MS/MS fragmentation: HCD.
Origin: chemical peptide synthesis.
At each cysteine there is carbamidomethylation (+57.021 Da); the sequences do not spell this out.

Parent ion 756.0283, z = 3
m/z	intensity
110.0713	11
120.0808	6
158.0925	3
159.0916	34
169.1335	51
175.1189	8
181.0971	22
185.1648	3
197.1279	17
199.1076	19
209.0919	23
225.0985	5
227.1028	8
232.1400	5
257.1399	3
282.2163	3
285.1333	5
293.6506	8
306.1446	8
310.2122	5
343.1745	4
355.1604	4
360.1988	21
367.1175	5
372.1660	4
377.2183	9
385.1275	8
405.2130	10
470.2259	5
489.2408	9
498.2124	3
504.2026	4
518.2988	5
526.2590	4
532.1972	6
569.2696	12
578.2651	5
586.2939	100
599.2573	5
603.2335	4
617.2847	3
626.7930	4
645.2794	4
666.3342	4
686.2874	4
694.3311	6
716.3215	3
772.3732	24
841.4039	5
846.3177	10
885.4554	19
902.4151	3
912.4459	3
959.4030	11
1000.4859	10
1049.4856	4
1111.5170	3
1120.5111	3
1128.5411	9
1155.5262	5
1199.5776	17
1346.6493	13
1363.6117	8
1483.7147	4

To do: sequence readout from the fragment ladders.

The precursor at m/z 756.0283, charge 3+, has a neutral mass of 2265.063 Da.

y series | from C-terminus | start H2O + H+ (19.018):
y1 175.1189: +156.1011 = R
y2 232.1400: +57.0211 = G
y3 360.1988: +128.0588 = Q
y4 489.2408: +129.0420 = E
y5 586.2939: +97.0531 = P
y6 772.3732: +186.0793 = W
y7 885.4554: +113.0822 = L/I
y8 1000.4859: +115.0305 = D
y9 1128.5411: +128.0552 = Q
y10 1199.5776: +71.0365 = A
y11 1346.6493: +147.0717 = F
y12 1483.7147: +137.0654 = H
Gap between the last y ion and the whole peptide (MH+): 782.36 = residues left unassigned

Sequence with mass gaps: [gap 782.36]HFAQDLWPEQGR. Read L as L or I.

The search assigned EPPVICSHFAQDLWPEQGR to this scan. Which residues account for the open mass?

782.36 = EPPVIC[+57.0215]S (calculated 782.363)
The whole peptide comes to 2265.064 Da, against 2265.063 measured.

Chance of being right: 99%
Fragment assignments:
imm(H): 110.07
imm(F): 120.08
y1-NH3: 158.09
imm(W): 159.09
int. PV-CO: 169.13
y1: 175.12
int. PV: 197.13
a2: 199.11
b2-H2O: 209.09
int. SH: 225.10
b2: 227.10
y2: 232.14
int. HF-CO: 257.14
int. HF: 285.13
y5^2: 293.65
b3-H2O: 306.14
int. PVI: 310.21
y3-NH3: 343.17
int. PEQ: 355.16
y3: 360.20
int. CSH-H2O: 367.12
int. SHF: 372.17
int. CSH: 385.13
b4-H2O: 405.21
y4: 489.24
int. ICSH: 498.21
b5-H2O: 518.30
int. CSHF: 532.20
y5-NH3: 569.27
y5: 586.29
int. PVICSH: 694.33
y6: 772.37
y7: 885.46
b8-H2O: 902.42
y8: 1000.49
b9-H2O: 1049.49
y9-NH3: 1111.52
y9: 1128.54
y10: 1199.58
y11: 1346.65
b12-H2O: 1363.61
y12: 1483.71